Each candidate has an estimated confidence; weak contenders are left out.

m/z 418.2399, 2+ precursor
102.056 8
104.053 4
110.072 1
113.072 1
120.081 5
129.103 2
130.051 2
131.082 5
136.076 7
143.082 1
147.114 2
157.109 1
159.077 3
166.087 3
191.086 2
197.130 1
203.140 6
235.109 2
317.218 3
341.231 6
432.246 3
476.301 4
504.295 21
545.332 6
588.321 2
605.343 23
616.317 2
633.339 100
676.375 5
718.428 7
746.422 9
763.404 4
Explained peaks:
- 102.06: E immonium
- 136.08: Y immonium
- 203.14: y_2
- 235.11: internal AY
- 341.23: b_3
- 476.30: a_4
- 504.30: b_4
- 605.34: a_5
- 616.32: b_5-NH3
- 633.34: b_5
- 718.43: a_6
- 746.42: b_6
Shortlist:
* RLAYEIA	0.90
Modified residues: none; Bond coverage: 4 of 6; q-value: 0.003; Cleavage: one end was not made by the enzyme

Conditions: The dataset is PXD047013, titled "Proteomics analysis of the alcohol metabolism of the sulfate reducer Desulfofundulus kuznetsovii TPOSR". The sample derives from Desulfofundulus sp. TPOSR. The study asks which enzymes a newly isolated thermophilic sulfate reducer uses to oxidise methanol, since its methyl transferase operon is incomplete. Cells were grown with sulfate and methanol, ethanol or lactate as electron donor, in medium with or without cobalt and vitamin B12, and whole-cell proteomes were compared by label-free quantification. The sample: strain: TPOSR (DSM 110707); genome: GCF_011393055.1; material: cells; time: mid-exponential phase. The sample was digested using trypsin. The peptide ions were fragmented by HCD; the mass spectrometer was Orbitrap Exploris 480.